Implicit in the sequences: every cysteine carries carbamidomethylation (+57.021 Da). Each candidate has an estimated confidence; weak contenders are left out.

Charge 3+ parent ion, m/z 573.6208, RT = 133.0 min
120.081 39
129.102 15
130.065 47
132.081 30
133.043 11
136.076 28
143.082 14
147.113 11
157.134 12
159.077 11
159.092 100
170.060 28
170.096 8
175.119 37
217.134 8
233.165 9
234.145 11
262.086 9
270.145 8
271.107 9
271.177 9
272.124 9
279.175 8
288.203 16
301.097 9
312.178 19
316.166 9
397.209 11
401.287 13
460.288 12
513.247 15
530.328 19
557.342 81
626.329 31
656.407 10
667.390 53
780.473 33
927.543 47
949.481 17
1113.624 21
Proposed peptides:
1. WTGTCWFIHELLR	secure, 99%
Molecular formula: C81H115N21O19S
Explained intensity: 47%
Bond coverage: 8 of 12
Labelled peaks:
159.092,immonium W
667.390,y5
927.543,y7
120.081,immonium F
175.119,y1
780.473,y6
1113.624,y8
530.328,y4
288.203,y2
401.287,y3
133.043,immonium C(cam)
159.077,internal-TG
271.177,y2-NH3
262.086,internal-TC

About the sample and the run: The specimen is from Dicentrarchus labrax. Experimental condition: material: liver; time: 85 days of feeding. Peptides were produced with trypsin as the protease. Mass spectrometer used: Q Exactive.